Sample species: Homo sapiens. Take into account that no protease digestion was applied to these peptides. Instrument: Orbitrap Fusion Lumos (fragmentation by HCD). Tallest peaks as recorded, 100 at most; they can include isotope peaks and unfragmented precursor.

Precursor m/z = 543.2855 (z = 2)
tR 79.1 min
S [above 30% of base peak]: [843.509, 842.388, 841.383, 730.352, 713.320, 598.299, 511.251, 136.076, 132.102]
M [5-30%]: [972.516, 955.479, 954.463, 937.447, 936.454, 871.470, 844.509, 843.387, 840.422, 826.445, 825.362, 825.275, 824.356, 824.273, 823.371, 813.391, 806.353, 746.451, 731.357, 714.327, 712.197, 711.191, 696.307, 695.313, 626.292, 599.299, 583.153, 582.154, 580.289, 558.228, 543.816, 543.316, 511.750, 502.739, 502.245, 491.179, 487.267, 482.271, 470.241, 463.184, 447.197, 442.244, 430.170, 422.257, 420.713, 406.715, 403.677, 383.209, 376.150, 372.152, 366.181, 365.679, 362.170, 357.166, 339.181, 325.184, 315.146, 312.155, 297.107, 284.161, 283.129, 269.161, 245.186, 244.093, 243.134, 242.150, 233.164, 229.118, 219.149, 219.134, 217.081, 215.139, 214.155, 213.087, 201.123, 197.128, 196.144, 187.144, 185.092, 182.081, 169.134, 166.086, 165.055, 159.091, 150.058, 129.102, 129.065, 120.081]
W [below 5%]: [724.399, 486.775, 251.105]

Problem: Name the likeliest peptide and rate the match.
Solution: SPVWQDQIL, 0.99

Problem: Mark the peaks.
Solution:
y1 132.102
y2 245.186
b2 185.092
b3 284.161
b4 470.241
b5 598.299
b6 713.320
b7 841.383
b8 954.463
b5-H2O 580.289
b6-H2O 695.313
b7-H2O 823.371
b7-NH3 824.356
b8-H2O 936.454
b8-NH3 937.447
a4 442.244
a7 813.391
QDQ internal 372.152
PVW internal 383.209
WQD internal 430.170
WQDQ internal 558.228
PVWQD internal 626.292
imm. W 159.091
b5 13C 599.299
b6 13C 714.327
b7-NH3 13C 825.362
b7 13C 842.388
b7 13C2 843.387

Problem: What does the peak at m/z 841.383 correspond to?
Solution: That's b7 at m/z 841.383, in other words the first 7 residues (SPVWQDQ), charge 1+.

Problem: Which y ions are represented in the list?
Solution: y1 and y2.

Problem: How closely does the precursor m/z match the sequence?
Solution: Calc. m/z 543.2849, error +1.0 ppm.

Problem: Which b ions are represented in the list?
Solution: b2, b3, b4, b5, b6, b7 and b8.